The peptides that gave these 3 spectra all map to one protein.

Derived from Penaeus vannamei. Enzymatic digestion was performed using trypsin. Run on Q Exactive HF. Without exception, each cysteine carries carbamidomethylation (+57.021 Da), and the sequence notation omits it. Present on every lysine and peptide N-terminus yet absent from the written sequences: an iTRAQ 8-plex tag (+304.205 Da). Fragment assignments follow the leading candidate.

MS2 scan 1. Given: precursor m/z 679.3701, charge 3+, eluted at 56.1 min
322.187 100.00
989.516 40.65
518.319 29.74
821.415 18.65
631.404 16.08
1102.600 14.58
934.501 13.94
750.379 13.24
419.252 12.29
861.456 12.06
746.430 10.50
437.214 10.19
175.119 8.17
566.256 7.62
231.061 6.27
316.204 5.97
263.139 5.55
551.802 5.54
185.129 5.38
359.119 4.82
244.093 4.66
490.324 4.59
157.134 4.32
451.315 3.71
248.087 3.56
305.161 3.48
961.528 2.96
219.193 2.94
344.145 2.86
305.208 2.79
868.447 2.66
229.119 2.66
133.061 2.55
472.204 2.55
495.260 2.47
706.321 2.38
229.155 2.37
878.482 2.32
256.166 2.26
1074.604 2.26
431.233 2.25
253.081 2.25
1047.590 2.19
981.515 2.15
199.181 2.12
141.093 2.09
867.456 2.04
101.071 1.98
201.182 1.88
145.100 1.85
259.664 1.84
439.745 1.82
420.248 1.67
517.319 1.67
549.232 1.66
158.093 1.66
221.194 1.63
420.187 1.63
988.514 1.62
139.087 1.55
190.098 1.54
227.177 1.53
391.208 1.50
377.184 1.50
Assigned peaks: y1 at 175.119 | y2 at 322.187 | y3 at 437.214 | y4 at 566.256 | y6 at 750.379 | y7 at 821.415 | y8 at 934.501 | y9 at 1047.590 | b1 at 419.252 | b2 at 518.319 | b3 at 631.404 | b4 at 746.430 | b5 at 861.456 | b6 at 989.516 | b7 at 1102.600 | y1-NH3 at 158.093 | y2-NH3 at 305.161 | y3-NH3 at 420.187 | y4-NH3 at 549.232 | a2 at 490.324 | a6 at 961.528 | a7 at 1074.604 | internal IA-CO at 157.134 | internal IA at 185.129 | internal II-CO at 199.181 | internal II at 227.177 | internal ID at 229.119 | internal DD at 231.061 | internal DQ at 244.093 | internal IAA at 256.166 | internal IDD at 344.145 | internal DDQ at 359.119 | internal IDDQ at 472.204 | immonium Q at 101.071
Assignment: NVIDDQIIAALEN(+0.98)FR
Posterior probability: 99%
Close rivals: none in contention

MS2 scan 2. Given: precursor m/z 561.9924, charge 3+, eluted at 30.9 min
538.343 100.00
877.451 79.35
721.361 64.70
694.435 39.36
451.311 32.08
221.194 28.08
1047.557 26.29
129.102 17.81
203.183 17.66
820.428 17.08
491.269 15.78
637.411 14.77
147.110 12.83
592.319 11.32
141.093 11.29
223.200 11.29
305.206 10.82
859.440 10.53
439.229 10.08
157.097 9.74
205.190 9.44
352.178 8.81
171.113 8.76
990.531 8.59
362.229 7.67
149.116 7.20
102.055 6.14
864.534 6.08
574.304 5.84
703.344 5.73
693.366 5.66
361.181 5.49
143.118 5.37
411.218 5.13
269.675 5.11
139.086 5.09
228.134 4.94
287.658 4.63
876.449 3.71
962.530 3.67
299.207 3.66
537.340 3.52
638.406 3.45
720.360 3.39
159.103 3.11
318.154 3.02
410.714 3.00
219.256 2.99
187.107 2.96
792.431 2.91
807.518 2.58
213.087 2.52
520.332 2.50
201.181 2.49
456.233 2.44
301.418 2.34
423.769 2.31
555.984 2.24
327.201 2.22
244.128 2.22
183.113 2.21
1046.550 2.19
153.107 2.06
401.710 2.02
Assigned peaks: y1 at 451.311 | y2 at 538.343 | y2 2+ at 269.675 | y3 at 637.411 | y4 at 694.435 | y5 at 807.518 | y6 at 864.534 | b1 at 362.229 | b2 at 491.269 | b3 at 592.319 | b4 at 721.361 | b5 at 820.428 | b6 at 877.451 | b7 at 990.531 | b8 at 1047.557 | y2-H2O at 520.332 | y6-H2O 2+ at 423.769 | b3-H2O at 574.304 | b4-H2O at 703.344 | b6-H2O at 859.440 | a4 at 693.366 | a5 at 792.431 | a7 at 962.530 | parent-H2O 3+ at 555.984 | internal VG-CO at 129.102 | internal GL-CO at 143.118 | internal VG at 157.097 | internal GL at 171.113 | internal VS at 187.107 | internal GLG at 228.134 | internal GVS at 244.128 | internal VGLG at 327.201 | immonium E at 102.055
Assignment: GETEVGLGVSK
Posterior probability: 99%
Close rivals: none in contention

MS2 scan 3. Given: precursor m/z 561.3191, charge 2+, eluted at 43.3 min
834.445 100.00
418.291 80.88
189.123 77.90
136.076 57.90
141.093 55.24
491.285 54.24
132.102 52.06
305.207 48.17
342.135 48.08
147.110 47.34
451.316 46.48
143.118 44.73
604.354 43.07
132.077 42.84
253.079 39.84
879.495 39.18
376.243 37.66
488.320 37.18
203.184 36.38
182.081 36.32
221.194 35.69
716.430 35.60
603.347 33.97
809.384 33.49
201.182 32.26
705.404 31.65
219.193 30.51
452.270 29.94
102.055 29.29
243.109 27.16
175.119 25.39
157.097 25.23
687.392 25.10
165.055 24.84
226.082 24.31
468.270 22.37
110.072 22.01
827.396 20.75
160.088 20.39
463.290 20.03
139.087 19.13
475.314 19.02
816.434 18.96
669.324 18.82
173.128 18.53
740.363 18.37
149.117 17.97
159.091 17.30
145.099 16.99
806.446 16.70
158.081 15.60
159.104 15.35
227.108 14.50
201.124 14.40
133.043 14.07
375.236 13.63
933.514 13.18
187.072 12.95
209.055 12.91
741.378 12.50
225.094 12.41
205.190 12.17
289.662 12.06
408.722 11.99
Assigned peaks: y1 at 132.102 | y2 at 189.123 | b1 at 418.291 | b2 at 475.314 | b3 at 604.354 | b4 at 705.404 | b5 at 834.445 | b6 at 933.514 | b4-H2O at 687.392 | b5-H2O at 816.434 | a5 at 806.446 | immonium E at 102.055
Assignment: LGETEVGL
Posterior probability: 99%
Close rivals: none in contention

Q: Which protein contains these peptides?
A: Uncharacterized protein (C7M84_024389, A0A3R7MPE8).

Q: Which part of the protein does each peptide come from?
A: NVIDDQIIAALENFR (25-39), LGETEVGL (149-156), GETEVGLGVSK (150-160).

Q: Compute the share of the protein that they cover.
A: The protein has 371 residues and they cover 27 of them (7%).